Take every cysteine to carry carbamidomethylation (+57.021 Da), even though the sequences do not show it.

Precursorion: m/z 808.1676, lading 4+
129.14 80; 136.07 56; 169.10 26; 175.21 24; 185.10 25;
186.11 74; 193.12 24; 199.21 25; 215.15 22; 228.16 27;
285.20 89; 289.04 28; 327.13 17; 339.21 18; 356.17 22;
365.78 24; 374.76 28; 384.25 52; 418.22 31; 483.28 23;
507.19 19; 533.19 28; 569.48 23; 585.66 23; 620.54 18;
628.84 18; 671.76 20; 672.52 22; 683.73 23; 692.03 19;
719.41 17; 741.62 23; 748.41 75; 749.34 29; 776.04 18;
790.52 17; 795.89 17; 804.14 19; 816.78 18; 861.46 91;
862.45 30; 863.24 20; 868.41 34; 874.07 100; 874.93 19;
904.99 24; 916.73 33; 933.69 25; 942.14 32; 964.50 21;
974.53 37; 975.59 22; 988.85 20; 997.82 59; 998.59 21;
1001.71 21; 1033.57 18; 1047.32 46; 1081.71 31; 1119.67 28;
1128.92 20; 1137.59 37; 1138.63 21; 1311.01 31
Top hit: GQVVVKPGTTTPHTEFEGQVYILSKDEGGR [0.99]
Mods: none
Elemental formula: C142H225N39O47
Calculated monoisotopic mass: 3228.6415 Da
Precursor mass error: -0.1 ppm
Intensity explained: 62%
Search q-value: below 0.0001
From protein: Elongation factor Tu (tuf, A0QS98)
Residues: 292-321
Species: Mycolicibacterium smegmatis
Residues the ladder does not order: G1-Q2, P7-T11, P12-H13, T14-F16, E17-G18, S24-K25
Labelled peaks: Imm-Y = 136.07, b2-NH3 = 169.10, y1 = 175.21, b2 = 186.11, y2-NH3 = 215.15, b3 = 285.20, y3 = 289.04, b4 = 384.25, y4 = 418.22, b5 = 483.28, y5 = 533.19, y10++ = 569.48, y7 = 748.41, y7 isotope = 749.34, y14++ = 776.04, b22+++ = 790.52, y8 = 861.46, y8 isotope = 862.45, y24+++ = 874.07, b17++ or y16-H2O++ = 904.99, y25+++ = 916.73, b18++ = 933.69, y17++ = 964.50, y9 = 974.53, y9 isotope = 975.59, b19++ = 997.82, b20++ = 1047.32, y19++ = 1081.71, b21-H2O++ or y10-H2O = 1119.67, b21++ = 1128.92, y10 = 1137.59, y10 isotope = 1138.63

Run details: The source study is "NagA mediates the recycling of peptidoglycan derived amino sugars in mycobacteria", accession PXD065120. Sample origin: Mycolicibacterium smegmatis. Sample details: material: whole cells; medium: Middlebrook 7H9; time: mid-exponential phase (OD600 0.8); genotype: wild type. Proteolytic enzyme: trypsin. The mass spectrometer used for acquisition was Orbitrap Fusion. Fragment tolerance: 0.5 m/z.